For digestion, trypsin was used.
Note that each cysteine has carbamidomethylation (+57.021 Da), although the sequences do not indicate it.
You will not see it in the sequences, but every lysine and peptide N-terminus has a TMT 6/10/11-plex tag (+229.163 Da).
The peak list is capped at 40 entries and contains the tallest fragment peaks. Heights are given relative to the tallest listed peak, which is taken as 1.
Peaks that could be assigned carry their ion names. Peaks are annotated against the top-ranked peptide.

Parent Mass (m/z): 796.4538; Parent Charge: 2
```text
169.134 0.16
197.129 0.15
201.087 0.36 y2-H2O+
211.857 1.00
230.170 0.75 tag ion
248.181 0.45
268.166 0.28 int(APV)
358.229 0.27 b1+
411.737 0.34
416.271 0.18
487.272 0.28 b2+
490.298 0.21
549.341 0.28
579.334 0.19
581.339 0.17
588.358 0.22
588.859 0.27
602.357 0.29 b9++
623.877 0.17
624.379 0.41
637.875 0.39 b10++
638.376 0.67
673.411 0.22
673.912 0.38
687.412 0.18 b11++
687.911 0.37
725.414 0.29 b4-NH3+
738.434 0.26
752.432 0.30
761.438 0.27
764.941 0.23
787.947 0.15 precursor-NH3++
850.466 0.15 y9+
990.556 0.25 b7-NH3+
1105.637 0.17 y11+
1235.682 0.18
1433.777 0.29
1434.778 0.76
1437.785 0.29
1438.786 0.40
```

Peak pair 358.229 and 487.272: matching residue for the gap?
The observed gap, 129.043, agrees with the residue mass of glutamate (E), 129.043.

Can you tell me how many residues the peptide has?
13 residues.

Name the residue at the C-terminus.
Alanine [A].

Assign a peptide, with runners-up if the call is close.
QEVRPPAPVAVEA (confidence 0.99)

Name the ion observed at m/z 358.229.
Ion b1+ is the peak at m/z 358.229: the first residue (Q), charge 1+.